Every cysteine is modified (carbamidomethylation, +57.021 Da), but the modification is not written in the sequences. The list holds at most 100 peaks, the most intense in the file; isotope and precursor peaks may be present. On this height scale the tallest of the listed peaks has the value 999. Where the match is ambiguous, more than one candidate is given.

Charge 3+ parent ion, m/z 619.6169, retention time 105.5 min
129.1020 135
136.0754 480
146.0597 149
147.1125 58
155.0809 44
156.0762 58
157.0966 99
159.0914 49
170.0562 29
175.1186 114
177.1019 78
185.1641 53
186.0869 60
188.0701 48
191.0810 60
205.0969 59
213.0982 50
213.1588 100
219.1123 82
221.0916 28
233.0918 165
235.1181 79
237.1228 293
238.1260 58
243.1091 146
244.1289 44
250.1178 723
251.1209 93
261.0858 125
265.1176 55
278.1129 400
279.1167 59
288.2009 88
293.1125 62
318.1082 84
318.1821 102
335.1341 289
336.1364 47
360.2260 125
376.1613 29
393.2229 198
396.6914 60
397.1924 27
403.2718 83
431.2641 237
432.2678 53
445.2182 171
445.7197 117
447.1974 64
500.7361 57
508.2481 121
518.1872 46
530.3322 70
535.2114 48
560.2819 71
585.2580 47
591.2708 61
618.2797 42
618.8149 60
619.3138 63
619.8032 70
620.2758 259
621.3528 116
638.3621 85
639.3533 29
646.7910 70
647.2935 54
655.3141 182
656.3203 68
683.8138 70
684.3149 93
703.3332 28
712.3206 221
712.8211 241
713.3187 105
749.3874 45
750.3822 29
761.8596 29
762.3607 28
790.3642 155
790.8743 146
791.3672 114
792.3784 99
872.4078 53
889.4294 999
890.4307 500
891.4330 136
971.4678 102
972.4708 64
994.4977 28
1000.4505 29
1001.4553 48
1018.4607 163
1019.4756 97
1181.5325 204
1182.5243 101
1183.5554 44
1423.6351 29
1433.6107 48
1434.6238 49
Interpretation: NYGVGGQYEPHFDFAR
Match probability: 99%
PTMs: none
Formula: C85H113N23O25
Theoretical neutral mass: 1855.8278 Da
Mass error: +0.6 ppm
Protein: Prolyl 4-hydroxylase subunit alpha-1 (P4HA1, P13674)
Residues: 419-434
Neutral mass: 1855.829 Da
Stretches of unproven order: N1-Y2, G6-Q7, Y8-E9, F14-A15
Marked peaks:
129.10	internal GV-CO
136.08	imm Y
157.10	internal GV
175.12	y1
186.09	internal GQ
219.11	internal FA
221.09	internal YG
235.12	internal PH
243.11	internal GGQ
250.12	a2
251.12	a2 13C
261.09	b2-NH3
278.11	b2
279.12	b2 13C
293.11	internal YE
318.11	b3-NH3
335.13	b3
336.14	b3 13C
393.22	y3
396.69	y6^2+
397.19	y6^2+ 13C
445.22	y7^2+
445.72	y7^2+ 13C
500.74	y8-H2O^2+
508.25	y4
591.27	y9^2+
646.79	y10-NH3^2+
647.29	y10-NH3^2+ 13C
655.31	y5
656.32	y5 13C
683.81	y11^2+
684.31	y11^2+ 13C
712.32	y12^2+
712.82	y12^2+ 13C
713.32	y12^2+ 13C2
761.86	y13^2+
762.36	y13^2+ 13C
790.36	y14^2+
872.41	y7-NH3
889.43	y7
890.43	y7 13C
891.43	y7 13C2
1181.53	y9
1423.64	y12
Probably co-isolated: TYGPAWIAYGH (2+), giving y1 156.08, y2 213.10, b2 265.12, y3 376.16, y4 447.20, y5 560.28, y9 971.47

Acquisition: Organism: Homo sapiens. Experimental condition: strain: K562; treatment: none (nuclear proteome); extract: nuclear extract, FASP digest; method: label-free, SAX fractionation; fraction: SAX pH 5. Peptide fragmentation: HCD.